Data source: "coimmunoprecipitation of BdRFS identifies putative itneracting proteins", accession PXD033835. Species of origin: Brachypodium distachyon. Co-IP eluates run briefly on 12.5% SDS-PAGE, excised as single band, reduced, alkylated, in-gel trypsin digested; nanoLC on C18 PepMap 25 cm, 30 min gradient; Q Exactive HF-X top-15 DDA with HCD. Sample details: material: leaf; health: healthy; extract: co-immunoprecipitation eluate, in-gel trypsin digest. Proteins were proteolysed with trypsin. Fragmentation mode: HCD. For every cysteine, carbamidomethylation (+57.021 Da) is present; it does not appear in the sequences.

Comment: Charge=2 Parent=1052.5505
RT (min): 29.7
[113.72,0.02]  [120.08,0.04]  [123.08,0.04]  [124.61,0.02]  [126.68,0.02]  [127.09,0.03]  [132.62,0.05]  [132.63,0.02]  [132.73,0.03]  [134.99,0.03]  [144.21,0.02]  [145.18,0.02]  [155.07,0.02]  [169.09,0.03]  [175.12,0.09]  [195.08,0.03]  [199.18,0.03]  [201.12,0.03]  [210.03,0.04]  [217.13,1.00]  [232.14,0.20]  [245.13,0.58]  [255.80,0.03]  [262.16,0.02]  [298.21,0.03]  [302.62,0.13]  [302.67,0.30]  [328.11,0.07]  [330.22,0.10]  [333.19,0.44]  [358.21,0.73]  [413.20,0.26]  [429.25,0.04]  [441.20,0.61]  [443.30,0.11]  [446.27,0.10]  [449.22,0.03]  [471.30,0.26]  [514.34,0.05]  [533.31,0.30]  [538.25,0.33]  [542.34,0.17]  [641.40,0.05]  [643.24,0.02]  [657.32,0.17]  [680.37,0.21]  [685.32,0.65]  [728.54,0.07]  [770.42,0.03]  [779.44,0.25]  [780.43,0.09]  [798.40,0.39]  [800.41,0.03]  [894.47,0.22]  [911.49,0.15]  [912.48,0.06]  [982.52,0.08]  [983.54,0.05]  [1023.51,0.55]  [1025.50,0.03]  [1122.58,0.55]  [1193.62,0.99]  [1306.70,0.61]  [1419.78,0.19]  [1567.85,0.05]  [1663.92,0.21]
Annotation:
y1 +R	175.12
y2 +G	232.14
y3 +T	333.19
y4 +I	446.27
y5 +S	533.31
y6 +F	680.37
y7 +V	779.44
y8 +D	894.47
y9 +E	1023.51
y10 +V	1122.58
y11 +A	1193.62
y12 +L	1306.70
y13 +L	1419.78
y15 +PF	1663.92
b3 +(-17.03)-QTD	328.11
b4 +L	441.20
b5 +P	538.25
b6 +F	685.32
b7 +L	798.40
b8 +L	911.49
b9 +A	982.52
y4-NH3	429.25
b2-H2O	195.08
a4	413.20
a6	657.32
internal SI	201.12
internal PF-CO	217.13
internal PF	245.13
internal LLA	298.21
internal LPF	358.21
internal LPFL	471.30
internal PFLLA	542.34
internal PFLLAV	641.40
imm F	120.08
Assignment: (-17.03)-QTDLPFLLAVEDVFSITGR, 99%
Mods: cyclisation to pyroglutamate on the N-terminus
Formula: C97H150N22O30
Monoisotopic mass: 2103.0888 Da
Intensity explained: 87%
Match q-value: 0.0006
Protein: Elongation factor Tu (LOC100830133, I1IB68)
Protein's organism: Brachypodium distachyon